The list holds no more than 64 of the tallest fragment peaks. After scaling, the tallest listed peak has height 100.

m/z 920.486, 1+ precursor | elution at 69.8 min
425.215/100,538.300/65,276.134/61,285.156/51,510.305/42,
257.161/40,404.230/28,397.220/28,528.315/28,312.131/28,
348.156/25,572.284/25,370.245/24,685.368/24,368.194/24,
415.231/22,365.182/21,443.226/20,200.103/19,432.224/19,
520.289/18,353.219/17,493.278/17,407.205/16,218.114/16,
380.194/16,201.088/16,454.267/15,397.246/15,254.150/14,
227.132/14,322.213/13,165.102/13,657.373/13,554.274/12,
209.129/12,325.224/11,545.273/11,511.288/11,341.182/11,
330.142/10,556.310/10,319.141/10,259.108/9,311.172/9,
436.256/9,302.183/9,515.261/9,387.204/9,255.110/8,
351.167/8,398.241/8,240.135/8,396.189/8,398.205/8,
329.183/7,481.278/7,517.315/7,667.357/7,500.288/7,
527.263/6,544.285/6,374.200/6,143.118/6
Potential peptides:
1. GTIGGGIFQA (strong, 90%)
Modifications: none
Theoretical neutral mass: 919.4763 Da
Intensity explained: 35%
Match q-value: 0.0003
Protein match: Mitochondrial import inner membrane translocase subunit Tim17-A (TIMM17A, Q99595)
Taxon: Homo sapiens
Neutral mass: 919.479 Da
Order not shown by the fragments: G1-G4, Q9-A10
Interpreted peaks:
200.103  y2-H2O
218.114  y2
285.156  int(IGGG)
329.183  b4
365.182  y3
368.194  b5-H2O
415.231  a6
425.215  b6-H2O
443.226  b6
528.315  a7
538.300  b7-H2O
556.310  b7
685.368  b8-H2O

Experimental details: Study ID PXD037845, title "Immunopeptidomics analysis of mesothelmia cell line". Species of origin: Homo sapiens. Take into account that no protease digestion was applied to these peptides. Mass spectrometer used: Orbitrap Fusion.